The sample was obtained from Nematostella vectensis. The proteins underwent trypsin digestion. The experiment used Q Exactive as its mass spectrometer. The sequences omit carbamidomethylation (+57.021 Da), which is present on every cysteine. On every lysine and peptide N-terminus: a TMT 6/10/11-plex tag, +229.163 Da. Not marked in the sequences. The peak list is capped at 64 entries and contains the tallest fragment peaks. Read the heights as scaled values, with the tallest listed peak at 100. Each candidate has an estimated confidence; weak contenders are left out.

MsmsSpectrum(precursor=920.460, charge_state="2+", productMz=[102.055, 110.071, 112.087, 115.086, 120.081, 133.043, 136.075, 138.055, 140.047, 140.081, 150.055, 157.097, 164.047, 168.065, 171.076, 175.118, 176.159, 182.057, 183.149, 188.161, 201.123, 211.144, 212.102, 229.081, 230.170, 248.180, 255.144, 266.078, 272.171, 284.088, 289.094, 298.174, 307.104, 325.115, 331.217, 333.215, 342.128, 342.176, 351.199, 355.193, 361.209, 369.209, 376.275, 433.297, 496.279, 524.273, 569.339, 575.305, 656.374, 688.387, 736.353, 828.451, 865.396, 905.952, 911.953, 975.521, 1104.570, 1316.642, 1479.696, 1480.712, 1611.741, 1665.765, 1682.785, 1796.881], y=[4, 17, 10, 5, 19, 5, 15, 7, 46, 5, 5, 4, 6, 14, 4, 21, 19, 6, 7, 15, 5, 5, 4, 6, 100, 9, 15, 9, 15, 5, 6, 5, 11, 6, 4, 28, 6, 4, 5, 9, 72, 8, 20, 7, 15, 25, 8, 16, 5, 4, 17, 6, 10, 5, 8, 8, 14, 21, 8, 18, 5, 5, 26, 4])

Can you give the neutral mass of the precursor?
The expression (m/z − 1.00728) × 2 evaluates to 1838.905 Da.

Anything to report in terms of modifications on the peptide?
Nope.

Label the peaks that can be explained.
| m/z | ion |
|---|---|
| 175.118 | y1 |
| 272.171 | y2 |
| 569.339 | y5 |
| 656.374 | y6 |
| 828.451 | y8 |
| 975.521 | y9 |
| 1104.570 | y10 |
| 1316.642 | y12 |
| 1479.696 | y13 |
| 361.209 | b1 |
| 524.273 | b2 |
| 736.353 | b4 |
| 865.396 | b5 |
| 255.144 | y2-17 |
| 342.176 | y3-17 |
| 333.215 | a1 |
| 496.279 | a2 |
| 911.953 | parent-17^2+ |
| 183.149 | PL-28 internal |
| 201.123 | LS internal |
| 211.144 | PL internal |
| 298.174 | SPL internal |
| 342.128 | PDE internal |
| 102.055 | Imm-E |
| 112.087 | Imm-R-17 |
| 120.081 | Imm-F |
| 136.075 | Imm-Y |
| 230.170 | cleaved tag |

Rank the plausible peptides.
MYPDEFATSPLSPR
Conf.: almost certain
Next best: nothing close

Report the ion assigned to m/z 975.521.
The m/z 975.521 peak is y9, meaning the last 9 residues (FATSPLSPR), charge 1+.

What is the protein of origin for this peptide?
Sorting nexin-8 (NEMVEDRAFT_v1g248001, A7SXR2), residues 306 to 319.

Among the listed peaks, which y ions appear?
y1, y2, y5, y6, y8, y9, y10, y12 and y13.

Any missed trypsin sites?
No, none.